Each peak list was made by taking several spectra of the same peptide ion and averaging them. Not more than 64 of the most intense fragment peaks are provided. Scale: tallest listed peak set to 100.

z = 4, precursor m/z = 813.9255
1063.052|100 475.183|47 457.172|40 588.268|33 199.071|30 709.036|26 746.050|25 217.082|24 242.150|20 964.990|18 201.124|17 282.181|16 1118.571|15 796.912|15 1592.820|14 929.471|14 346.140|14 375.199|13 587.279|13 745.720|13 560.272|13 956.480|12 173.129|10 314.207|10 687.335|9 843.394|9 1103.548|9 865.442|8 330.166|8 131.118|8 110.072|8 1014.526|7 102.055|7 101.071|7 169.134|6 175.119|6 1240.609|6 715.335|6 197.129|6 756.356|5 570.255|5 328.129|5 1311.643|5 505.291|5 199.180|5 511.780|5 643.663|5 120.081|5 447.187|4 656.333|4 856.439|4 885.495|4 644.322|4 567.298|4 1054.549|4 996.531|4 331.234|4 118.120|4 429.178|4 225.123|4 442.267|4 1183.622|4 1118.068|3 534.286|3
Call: E[-18.0106]FSEIVSLLQPVAGAHPAIAHFLQQPDAER (0.99)
Modified residues: cyclisation to pyroglutamate on E1
Formula: C148H226N40O43
Calculated mass: 3251.6727 Da
Explained intensity: 87%
Bond coverage: 20 of 29
Organism: Escherichia coli
Stretches of unproven order: E1-S3, S7-L8, L9-Q10, G14-A15, P17-I19, P26-D27, A28-E29
Annotated peaks: 101.071 imm. Q, 102.055 imm. E, 110.072 imm. H, 120.081 imm. F, 169.134 int. PV-CO, 173.129 int. SL-CO, 175.119 y1+, 197.129 int. PV, 199.071 int. SE-H2O, 201.124 int. SL, 217.082 int. SE, 242.150 int. LQ, 282.181 int. PAI, 314.207 int. SLL, 328.129 b3-H2O+, 330.166 int. SEI, 346.140 b3+, 375.199 y3+, 442.267 int. SLLQ, 447.187 a4+, 457.172 b4-H2O+, 475.183 b4+, 560.272 a5+, 570.255 b5-H2O+, 587.279 y5+, 588.268 b5+, 643.663 y18+++, 687.335 b6+, 709.036 y20+++, 715.335 y6+, 756.356 b7-H2O+, 796.912 y14++, 843.394 y7+, 856.439 y15-H2O++, 865.442 y15++, 929.471 y17++, 956.480 y8+, 964.990 y18++, 1014.526 y19++, 1063.052 y20++, 1103.548 y9+, 1118.068 y21-H2O++, 1118.571 y21-NH3++, 1183.622 y22++, 1240.609 y10+, 1311.643 y11+, 1592.820 y14+

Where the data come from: Organism(s): Escherichia coli. Fragmentation technique: HCD.